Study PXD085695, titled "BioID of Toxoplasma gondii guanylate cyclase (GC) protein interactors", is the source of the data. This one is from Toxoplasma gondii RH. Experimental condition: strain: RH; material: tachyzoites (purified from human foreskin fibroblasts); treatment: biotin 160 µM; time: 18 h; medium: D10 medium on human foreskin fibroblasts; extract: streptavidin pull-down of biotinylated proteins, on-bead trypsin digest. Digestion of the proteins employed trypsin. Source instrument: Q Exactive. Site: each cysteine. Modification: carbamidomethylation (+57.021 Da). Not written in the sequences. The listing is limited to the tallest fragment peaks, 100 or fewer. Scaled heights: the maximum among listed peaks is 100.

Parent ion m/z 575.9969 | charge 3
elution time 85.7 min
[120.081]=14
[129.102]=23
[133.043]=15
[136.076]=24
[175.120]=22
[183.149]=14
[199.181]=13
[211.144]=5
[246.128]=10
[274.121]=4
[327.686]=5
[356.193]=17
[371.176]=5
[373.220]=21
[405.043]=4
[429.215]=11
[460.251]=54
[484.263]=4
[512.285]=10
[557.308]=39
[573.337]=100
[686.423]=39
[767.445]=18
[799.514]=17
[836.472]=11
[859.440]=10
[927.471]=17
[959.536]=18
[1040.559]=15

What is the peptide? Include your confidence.
KPPAYPICLILSPTR
How sure: 99%
Also possible: none found

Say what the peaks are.
175.120 y1; 373.220 y3; 460.251 y4; 573.337 y5; 686.423 y6; 799.514 y7; 959.536 y8; 557.308 b5; 327.686 b6²⁺; 767.445 b7; 927.471 b8; 1040.559 b9; 356.193 y3-NH3; 183.149 internal PI-CO; 211.144 internal PI; 246.128 internal IC-CO; 274.121 internal IC; 371.176 internal PIC; 429.215 internal PPAY; 484.263 internal PICL; 133.043 Imm-C(cam); 136.076 Imm-Y

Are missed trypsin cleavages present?
Zero.

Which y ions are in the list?
y1, y3, y4, y5, y6, y7 and y8.